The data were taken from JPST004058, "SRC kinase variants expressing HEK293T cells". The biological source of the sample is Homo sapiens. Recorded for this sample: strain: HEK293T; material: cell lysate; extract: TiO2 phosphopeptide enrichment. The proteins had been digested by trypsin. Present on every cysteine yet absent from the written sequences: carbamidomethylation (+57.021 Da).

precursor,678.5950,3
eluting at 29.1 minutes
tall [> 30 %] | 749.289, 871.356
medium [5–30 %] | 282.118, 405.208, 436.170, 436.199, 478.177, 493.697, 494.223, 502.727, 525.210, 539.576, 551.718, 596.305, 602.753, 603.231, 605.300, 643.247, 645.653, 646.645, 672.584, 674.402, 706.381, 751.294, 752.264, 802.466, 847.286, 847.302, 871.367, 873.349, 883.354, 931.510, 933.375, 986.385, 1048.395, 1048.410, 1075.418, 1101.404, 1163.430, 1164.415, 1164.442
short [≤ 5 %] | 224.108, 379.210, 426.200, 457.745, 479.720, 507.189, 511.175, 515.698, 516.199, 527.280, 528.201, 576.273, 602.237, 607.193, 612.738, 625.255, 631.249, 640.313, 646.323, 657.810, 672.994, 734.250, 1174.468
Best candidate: AHFDYDPSDDPY(ph)VPCR (confidence 90%)
Calculated monoisotopic mass: 2032.7663 Da; Bonds covered: 5 of 15; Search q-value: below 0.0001; Source protein: Protein PALS1 (PALS1, Q8N3R9); Protein positions: 352-367; Measured neutral mass: 2032.763 Da
Fragment annotation: [(871.356, "y(6)+"), (749.289, "b(6)+"), (986.385, "y(7)+"), (1048.395, "b(9)+"), (643.247, "y(10)++"), (752.264, "b(12)++"), (1163.430, "b(10)+"), (672.584, "p-H2O+++"), (933.375, "b(8)+"), (493.697, "y(7)++"), (1101.404, "y(8)+"), (516.199, "b(9)-H2O++ isotope"), (515.698, "b(9)-H2O++")]